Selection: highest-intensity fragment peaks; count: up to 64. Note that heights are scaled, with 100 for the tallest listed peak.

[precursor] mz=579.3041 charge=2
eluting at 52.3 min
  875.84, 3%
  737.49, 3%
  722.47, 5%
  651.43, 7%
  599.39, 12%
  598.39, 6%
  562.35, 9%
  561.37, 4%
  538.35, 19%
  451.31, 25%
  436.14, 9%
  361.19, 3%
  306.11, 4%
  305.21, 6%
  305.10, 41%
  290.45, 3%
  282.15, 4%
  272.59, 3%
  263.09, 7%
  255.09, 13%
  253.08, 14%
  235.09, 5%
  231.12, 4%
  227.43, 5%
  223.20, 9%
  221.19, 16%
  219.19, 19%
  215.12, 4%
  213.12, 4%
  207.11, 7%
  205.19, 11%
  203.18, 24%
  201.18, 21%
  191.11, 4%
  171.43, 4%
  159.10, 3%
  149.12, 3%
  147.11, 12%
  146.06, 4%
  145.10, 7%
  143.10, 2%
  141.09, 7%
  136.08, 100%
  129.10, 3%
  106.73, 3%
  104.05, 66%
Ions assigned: 451.31 -> y1, 538.35 -> y2, 651.43 -> y3, 722.47 -> y4, 305.10 -> b2, 436.14 -> b3, 146.06 -> a1, 104.05 -> imm. M, 305.21 -> intact tag
Plausible peptides:
1) (+42.01)-MMMALSK(+304.21) | confident
Formula: C42[13C]7H88N11[15N]O13S3
Theoretical neutral mass: 1156.5961 Da
Precursor error: -2.1 ppm
Bonds covered: 5 of 6
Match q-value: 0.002
Precursor neutral mass: 1156.594 Da

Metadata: The analysed material came from Capra hircus. The sample: strain: Anhui white goat; material: ovary; itraq mix: prepubertal and pubertal ovaries. Protein cleavage by trypsin. Note that the instrument was Q Exactive HF.